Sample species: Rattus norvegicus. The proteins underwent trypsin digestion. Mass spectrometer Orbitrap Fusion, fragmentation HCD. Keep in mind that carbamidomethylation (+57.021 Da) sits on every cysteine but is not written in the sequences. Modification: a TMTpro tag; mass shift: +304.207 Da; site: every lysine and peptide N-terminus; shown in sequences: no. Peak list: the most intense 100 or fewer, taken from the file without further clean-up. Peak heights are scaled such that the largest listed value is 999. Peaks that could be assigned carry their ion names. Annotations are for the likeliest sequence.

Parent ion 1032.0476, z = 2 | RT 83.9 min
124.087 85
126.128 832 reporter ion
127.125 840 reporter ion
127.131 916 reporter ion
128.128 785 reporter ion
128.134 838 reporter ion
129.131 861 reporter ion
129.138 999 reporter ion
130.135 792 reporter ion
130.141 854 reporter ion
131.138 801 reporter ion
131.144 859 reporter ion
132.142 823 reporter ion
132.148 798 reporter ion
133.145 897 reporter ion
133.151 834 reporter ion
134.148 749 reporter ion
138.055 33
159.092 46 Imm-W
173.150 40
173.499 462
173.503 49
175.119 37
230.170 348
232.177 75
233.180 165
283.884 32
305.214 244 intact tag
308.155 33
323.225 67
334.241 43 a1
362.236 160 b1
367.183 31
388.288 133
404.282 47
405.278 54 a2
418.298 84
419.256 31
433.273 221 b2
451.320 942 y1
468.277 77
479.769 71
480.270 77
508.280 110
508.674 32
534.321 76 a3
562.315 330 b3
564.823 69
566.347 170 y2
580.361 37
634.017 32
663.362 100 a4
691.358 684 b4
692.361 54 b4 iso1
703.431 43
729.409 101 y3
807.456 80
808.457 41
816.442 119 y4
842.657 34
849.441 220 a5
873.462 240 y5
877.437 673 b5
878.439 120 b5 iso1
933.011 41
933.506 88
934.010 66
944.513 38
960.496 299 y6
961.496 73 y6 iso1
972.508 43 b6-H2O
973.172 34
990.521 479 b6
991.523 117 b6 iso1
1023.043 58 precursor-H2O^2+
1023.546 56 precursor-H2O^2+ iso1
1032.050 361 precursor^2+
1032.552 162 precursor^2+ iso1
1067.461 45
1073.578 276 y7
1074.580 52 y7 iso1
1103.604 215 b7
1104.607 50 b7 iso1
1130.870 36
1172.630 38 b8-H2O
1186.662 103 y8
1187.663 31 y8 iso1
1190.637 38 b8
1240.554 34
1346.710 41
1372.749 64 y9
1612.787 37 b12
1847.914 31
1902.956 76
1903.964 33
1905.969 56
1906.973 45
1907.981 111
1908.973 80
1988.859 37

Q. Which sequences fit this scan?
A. GAEEWILSGSYDK
Confidence: very strong, 99%

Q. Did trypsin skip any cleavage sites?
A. It has none.

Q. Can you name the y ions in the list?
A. y1, y2, y3, y4, y5, y6, y7, y8 and y9.

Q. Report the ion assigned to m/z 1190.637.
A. The peak at m/z 1190.637 belongs to b8, i.e. the first 8 residues (GAEEWILS), charge 1+.